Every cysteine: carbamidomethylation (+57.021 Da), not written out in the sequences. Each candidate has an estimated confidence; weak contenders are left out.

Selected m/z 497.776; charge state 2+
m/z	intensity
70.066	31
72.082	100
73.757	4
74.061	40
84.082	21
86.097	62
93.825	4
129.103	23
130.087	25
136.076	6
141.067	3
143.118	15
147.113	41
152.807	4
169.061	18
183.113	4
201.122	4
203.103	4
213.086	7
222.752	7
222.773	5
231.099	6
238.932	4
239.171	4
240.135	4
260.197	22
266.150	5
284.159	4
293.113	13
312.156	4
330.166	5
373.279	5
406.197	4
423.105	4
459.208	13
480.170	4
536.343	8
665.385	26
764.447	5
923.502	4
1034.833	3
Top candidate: (fo)-TTVEYLIK
Match probability: 85%
Runners-up: anything else (15%)
Elemental formula: C46H75N9O15; Calculated mass: 993.5383 Da; Backbone bonds with an ion: 6 of 7; From protein: Biotin carboxylase (SMACR_09567, A0A8S8ZG96); Residues: 530-537; Species: Sordaria macrospora; Measured neutral mass: 993.537 Da
Peak identities:
immonium V: 72.082
immonium T: 74.061
immonium K-NH3: 84.082
immonium L/I: 86.097
y1-H2O: 129.103
y1-NH3: 130.087
immonium Y: 136.076
y1: 147.113
internal-TV-H2O: 183.113
internal-TV: 201.122
a2: 203.103
b2-H2O: 213.086
b2: 231.099
y2: 260.197
internal-EY: 293.113
b3-H2O: 312.156
b3: 330.166
y3: 373.279
internal-EYL: 406.197
b4: 459.208
y4: 536.343
y5: 665.385
y6: 764.447

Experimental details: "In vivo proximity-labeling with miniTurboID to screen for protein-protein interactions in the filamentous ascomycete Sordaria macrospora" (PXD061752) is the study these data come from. Species of origin: Sordaria macrospora. Digestion of the proteins employed trypsin. Instrument = Q Exactive HF. Where isotope peaks gave a fragment's charge, it was converted to its singly charged m/z.